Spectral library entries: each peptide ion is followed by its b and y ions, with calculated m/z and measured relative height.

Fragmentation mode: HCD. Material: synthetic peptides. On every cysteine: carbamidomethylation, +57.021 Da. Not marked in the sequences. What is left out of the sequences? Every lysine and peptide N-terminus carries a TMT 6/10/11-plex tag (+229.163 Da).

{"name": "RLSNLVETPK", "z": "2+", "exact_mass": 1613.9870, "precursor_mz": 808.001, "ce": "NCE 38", "peaks": [[376.276, 260, "y1"], [386.271, 290, "b1"], [456.795, 30, "b6++"], [473.328, 999, "y2"], [499.355, 20, "b2"], [521.316, 70, "b7++"], [571.840, 40, "b8++"], [574.376, 310, "y3"], [586.387, 60, "b3"], [620.367, 30, "b9++"], [700.430, 90, "b4"], [703.419, 200, "y4"], [802.487, 130, "y5"], [813.514, 80, "b5"], [912.583, 70, "b6"], [915.571, 60, "y6"], [1041.625, 360, "b7"], [1116.646, 70, "y8"], [1142.673, 100, "b8"], [1229.730, 80, "y9"]]}

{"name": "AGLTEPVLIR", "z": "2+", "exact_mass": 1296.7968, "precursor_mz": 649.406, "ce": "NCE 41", "peaks": [[175.119, 669, "y1"], [288.203, 90, "y2"], [301.207, 180, "b1"], [358.229, 220, "b2"], [401.287, 70, "y3"], [471.313, 260, "b3"], [500.355, 20, "y4"], [572.361, 260, "b4"], [597.408, 709, "y5"], [701.403, 999, "b5"], [726.451, 50, "y6"], [798.456, 180, "b6"], [827.499, 100, "y7"], [897.524, 340, "b7"], [940.583, 40, "y8"], [997.604, 170, "y9"], [1010.608, 100, "b8"]]}

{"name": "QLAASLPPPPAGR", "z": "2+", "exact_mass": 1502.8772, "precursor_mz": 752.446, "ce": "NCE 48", "peaks": [[175.119, 250, "y1"], [232.140, 60, "y2"], [303.178, 20, "y3"], [358.229, 999, "b1"], [400.230, 130, "y4"], [471.313, 460, "b2"], [497.283, 230, "y5"], [542.350, 450, "b3"], [594.336, 230, "y6"], [613.387, 370, "b4"], [691.389, 270, "y7"], [700.419, 370, "b5"], [804.473, 20, "y8"], [813.503, 80, "b6"], [891.505, 20, "y9"], [962.542, 20, "y10"], [1033.579, 20, "y11"], [1146.663, 10, "y12"]]}